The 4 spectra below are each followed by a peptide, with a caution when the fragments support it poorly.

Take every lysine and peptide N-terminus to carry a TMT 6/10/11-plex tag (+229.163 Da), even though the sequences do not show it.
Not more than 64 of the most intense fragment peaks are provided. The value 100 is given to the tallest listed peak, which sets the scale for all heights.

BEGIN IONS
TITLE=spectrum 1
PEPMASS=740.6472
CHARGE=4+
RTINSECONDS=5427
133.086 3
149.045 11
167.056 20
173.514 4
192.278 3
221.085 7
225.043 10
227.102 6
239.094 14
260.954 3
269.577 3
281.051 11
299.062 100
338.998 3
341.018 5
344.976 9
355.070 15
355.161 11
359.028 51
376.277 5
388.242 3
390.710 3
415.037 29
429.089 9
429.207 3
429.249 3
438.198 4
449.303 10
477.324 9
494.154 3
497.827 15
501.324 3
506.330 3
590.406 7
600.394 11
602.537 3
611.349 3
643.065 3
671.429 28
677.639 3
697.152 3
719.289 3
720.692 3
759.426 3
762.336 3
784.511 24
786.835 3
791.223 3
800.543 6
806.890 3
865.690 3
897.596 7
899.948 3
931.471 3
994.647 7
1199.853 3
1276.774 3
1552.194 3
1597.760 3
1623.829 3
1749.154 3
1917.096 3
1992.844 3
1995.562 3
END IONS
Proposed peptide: ASLVALPEQTASEEET[+79.9663]PPPLLTK (confidence 0.40) or ASLVALPEQT[+79.9663]ASEEETPPPLLTK (confidence 0.30) or ASLVALPEQTAS[+79.9663]EEETPPPLLTK (confidence 0.30)
These differ only in where the modification sits.
Annotated peaks (top candidate):
b5 671.43
b6 784.51
y7²⁺ 497.83
b4 600.39
int(PEQ) 355.16
y6²⁺ 449.30
y2 477.32
y6 897.60
y7 994.65
y3 590.41
y5 800.54
y1 376.28
b3 501.32
b2 388.24

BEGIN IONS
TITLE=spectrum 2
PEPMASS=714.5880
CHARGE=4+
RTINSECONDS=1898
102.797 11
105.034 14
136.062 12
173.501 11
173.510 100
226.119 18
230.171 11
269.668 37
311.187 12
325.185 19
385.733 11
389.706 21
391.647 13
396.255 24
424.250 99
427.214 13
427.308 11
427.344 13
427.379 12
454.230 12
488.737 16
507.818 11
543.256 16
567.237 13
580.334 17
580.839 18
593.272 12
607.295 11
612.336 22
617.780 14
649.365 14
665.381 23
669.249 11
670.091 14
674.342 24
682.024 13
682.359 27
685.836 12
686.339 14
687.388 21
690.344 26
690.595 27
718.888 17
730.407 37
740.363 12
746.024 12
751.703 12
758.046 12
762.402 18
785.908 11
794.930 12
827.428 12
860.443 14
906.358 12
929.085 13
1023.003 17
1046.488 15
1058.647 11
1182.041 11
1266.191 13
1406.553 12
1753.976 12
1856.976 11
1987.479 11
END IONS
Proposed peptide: GHPQEES[+79.9663]EESNVSM[+15.9949]ASLGEKR (confidence 0.90)
Annotated peaks:
b2 424.25
y12-CH4SO²⁺ 730.41
a2 396.26
y9²⁺ 612.34
b5²⁺ 389.71
b4²⁺ 325.19
y9-CH4SO²⁺ M+1 580.84
y12²⁺ 762.40
y11²⁺ 718.89
y9-CH4SO²⁺ 580.33
b7-H3PO4²⁺ 488.74
b4 649.37
b9-H3PO4²⁺ 617.78
b6²⁺ 454.23
whole tag 230.17

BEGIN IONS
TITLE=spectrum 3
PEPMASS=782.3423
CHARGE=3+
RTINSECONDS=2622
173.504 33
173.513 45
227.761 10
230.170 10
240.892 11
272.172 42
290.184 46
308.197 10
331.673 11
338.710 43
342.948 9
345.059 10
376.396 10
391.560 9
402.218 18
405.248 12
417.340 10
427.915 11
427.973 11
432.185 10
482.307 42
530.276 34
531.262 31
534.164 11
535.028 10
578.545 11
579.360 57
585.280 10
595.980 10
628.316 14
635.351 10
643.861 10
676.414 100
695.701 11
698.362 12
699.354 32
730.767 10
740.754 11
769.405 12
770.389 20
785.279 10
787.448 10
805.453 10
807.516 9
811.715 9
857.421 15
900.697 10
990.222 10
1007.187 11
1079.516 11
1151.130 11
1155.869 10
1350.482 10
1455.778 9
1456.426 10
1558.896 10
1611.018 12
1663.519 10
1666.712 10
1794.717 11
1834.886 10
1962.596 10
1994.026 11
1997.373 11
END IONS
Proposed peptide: GDQPAAS[+79.9663]GDSDDDEPPPLPR (confidence 0.65) or GDQPAASGDS[+79.9663]DDDEPPPLPR (confidence 0.20)
These differ only in where the modification sits.
Annotated peaks (top candidate):
y6 676.41
y5 579.36
y5²⁺ 290.18
y6²⁺ 338.71
y2 272.17
y4 482.31
b3 530.28
b2 402.22
int(PPPL) 405.25
b6 769.41
b5 698.36
int(PPL) 308.20
y7-H2O 787.45
whole tag 230.17
y7 805.45

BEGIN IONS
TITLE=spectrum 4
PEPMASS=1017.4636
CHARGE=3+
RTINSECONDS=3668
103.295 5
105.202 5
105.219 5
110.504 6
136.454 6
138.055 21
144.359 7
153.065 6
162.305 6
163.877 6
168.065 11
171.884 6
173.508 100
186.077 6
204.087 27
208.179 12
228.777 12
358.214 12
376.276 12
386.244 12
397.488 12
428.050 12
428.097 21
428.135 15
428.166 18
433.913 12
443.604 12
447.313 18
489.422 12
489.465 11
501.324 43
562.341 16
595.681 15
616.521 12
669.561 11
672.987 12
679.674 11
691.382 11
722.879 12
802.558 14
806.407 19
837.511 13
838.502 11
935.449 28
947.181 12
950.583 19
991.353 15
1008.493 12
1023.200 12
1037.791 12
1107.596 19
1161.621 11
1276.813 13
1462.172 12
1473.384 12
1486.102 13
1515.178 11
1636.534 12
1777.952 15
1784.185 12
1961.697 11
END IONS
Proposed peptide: GTLPPAALES[+79.9663]S[+79.9663]DSANTTIEDEDAK (confidence 0.20) or GTLPPAALES[+79.9663]SDS[+79.9663]ANTTIEDEDAK (confidence 0.20) or GTLPPAALESS[+79.9663]DS[+79.9663]ANTTIEDEDAK (confidence 0.10) or GTLPPAALES[+79.9663]SDSANT[+79.9663]TIEDEDAK (confidence 0.10)
These differ only in where the modification sits.
Annotated peaks (top candidate):
b3 501.32
y6 935.45
y5 806.41
b8 950.58
y2 447.31
y3 562.34
b7 837.51
y1 376.28
y4 691.38

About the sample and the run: Source organism: Homo sapiens. Digestion was done with trypsin. The instrument in this experiment was LTQ Orbitrap; ions were fragmented by HCD.